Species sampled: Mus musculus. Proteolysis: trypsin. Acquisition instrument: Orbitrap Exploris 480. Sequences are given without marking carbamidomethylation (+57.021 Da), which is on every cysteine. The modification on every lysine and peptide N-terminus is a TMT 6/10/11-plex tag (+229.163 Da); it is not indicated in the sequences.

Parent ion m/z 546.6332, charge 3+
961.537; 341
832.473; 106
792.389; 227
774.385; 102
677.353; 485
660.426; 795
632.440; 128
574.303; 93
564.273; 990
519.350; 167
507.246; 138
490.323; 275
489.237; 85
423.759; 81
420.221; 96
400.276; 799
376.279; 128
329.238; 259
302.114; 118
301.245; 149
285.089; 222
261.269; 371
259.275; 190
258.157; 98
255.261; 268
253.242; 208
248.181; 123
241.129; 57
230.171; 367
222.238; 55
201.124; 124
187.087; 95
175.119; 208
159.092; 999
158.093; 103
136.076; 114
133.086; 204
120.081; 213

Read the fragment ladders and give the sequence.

With a charge of 3+, the precursor at m/z 546.6332 amounts to 1636.878 Da as a neutral molecule.

Starting from water plus a proton (19.018), the y series reads from the C-terminus:
y1 175.119: +156.101 = R
y(n) 420.221: +245.102 = a gap (could be M + N, in either order)
y(n) 507.246: +87.025 = S
y(n) 564.273: +57.027 = G
y(n) 677.353: +113.080 = L/I
y(n) 792.389: +115.036 = D
Between the last y ion and the whole peptide (MH+): 845.50 = a gap of unknown composition

The b ions, taken from the N-terminus, build up from a proton (1.007):
b1 329.238: +328.231 = V with the terminal +229.16
b2 400.276: +71.038 = A
b4 660.426: +260.150 = a gap (could be F + L/I, in either order)
b6 961.537: +301.111 = a gap (could be D + W, in either order)

Joining the ladders at b 660.426 and y 792.389: 186.08 = W

The steps fix VA[gap 260.150]WDLGS[gap 245.102]R, where a mass stands for residues that they leave open. I and L are not distinguished.

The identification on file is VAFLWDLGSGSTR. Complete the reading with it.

The gap of 260.150 is FL, calculated 260.152.
The gap of 245.102 is GST, calculated 245.101.
Total: 1636.878 Da calculated, 1636.878 Da from the precursor.

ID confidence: near certain, 99%
Assignments:
y1 +R: 175.119
y4 +GST: 420.221
y5 +S: 507.246
y6 +G: 564.273
y7 +L: 677.353
y8 +D: 792.389
b1 +V: 329.238
b2 +A: 400.276
b4 +FL: 660.426
b6 +WD: 961.537
y1-NH3: 158.093
y2-H2O: 258.157
y5-H2O: 489.237
y8-H2O: 774.385
a1: 301.245
a3: 519.350
internal WD: 302.114
imm F: 120.081
imm W: 159.092
tag ion: 230.171